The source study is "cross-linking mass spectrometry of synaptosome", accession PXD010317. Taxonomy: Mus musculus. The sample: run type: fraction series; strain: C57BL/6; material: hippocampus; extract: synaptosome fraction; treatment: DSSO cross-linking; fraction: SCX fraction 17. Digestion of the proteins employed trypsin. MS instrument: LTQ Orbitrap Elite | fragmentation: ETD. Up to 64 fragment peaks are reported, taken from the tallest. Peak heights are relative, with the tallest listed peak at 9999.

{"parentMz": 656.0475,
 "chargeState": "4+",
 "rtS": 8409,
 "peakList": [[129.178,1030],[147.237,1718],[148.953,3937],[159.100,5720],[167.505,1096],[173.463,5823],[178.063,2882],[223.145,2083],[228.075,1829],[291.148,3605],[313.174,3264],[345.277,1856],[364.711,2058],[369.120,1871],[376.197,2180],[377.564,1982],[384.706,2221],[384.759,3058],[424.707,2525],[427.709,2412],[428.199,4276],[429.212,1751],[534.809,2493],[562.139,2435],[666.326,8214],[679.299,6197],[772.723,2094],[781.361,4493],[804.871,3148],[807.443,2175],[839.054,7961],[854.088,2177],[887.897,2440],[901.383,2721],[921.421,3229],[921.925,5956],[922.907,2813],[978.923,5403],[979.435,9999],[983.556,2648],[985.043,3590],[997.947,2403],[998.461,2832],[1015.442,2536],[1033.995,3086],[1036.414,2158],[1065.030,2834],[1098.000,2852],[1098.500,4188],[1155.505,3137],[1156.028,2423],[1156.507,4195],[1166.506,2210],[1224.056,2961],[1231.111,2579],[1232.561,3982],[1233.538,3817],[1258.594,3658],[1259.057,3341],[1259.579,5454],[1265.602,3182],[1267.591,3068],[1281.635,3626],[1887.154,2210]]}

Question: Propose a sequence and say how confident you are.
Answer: C[Carbamidomethyl]LLFDDSFLHTAFHEGSAEDGPR
How sure: very high

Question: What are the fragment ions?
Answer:
  159.100 z1
  313.174 z3
  428.199 z4
  901.383 z9
  679.299 z13^2
  921.421 z17^2
  978.923 z18^2
  1166.506 z21^2
  178.063 c1
  291.148 c2
  666.326 c5
  781.361 c6
  1015.442 c8
  1265.602 c10
  997.947 c17^2
  1098.000 c19^2
  1155.505 c20^2
  1232.561 c22^2
  921.925 z17^2 M+1
  1098.500 c19^2 M+1

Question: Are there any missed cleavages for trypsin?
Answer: No.

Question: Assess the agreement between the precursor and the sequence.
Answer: Against the calculated m/z of 656.0486, the error is -1.7 ppm.

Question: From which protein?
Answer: Aspartate beta-hydroxylase domain-containing protein 2 (Asphd2, Q80VP9), residues 293 to 315.

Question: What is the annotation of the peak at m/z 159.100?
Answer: That peak, m/z 159.100, is z1: the last residue (R), charge 1+.